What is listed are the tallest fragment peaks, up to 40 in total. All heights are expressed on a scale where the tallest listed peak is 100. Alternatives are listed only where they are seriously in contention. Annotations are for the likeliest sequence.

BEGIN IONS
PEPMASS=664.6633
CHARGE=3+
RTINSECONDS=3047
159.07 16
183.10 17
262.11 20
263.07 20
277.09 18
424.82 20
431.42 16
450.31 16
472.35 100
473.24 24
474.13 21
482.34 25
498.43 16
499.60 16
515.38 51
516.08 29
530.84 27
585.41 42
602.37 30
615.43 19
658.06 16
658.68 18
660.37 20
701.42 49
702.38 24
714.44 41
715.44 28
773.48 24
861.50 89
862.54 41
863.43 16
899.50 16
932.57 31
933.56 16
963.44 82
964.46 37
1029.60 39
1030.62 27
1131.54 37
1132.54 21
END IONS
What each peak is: imm(W) = 159.07, y2 = 262.11, b7^2 = 424.82, y7^2 = 431.42, y4 = 472.35, y4 iso1 = 473.24, b8^2 = 482.34, y9^2 = 515.38, b9^2 = 530.84, y5 = 585.41, b5 = 602.37, prec-H2O^3 = 658.68, b6 = 701.42, b6 iso1 = 702.38, y6 = 714.44, y7 = 861.50, y7 iso1 = 862.54, y8 or y16^2 = 932.57, b8 = 963.44, b8 iso1 = 964.46, y9 = 1029.60, y9 iso1 = 1030.62, b10 = 1131.54, b10 iso1 = 1132.54
Call: KGETWVM[+15.9949]DPAFELPLDK
Reliability: 0.99
Modifications: oxidation on M7 | Formula: C91H138N20O28S | Calculated mass: 1990.9710 Da | Precursor error: -1.5 ppm | Explained intensity: 75% | Bond coverage: 10 of 16 | Protein match: DUF4340 domain-containing protein (Ccel_0298, B8I5A5) | Residues: 72-88 | Residues the ladder does not order: K1-W5, P14-L15, D16-K17

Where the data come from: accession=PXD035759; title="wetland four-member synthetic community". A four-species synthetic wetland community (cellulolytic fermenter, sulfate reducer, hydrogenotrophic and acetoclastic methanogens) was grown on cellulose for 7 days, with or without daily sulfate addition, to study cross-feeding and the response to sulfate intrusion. Peptides were produced with trypsin as the protease. Spectra were acquired by HCD fragmentation; the instrument was LTQ Orbitrap Elite. Fragments were measured at unit resolution, so match them within 0.5 m/z.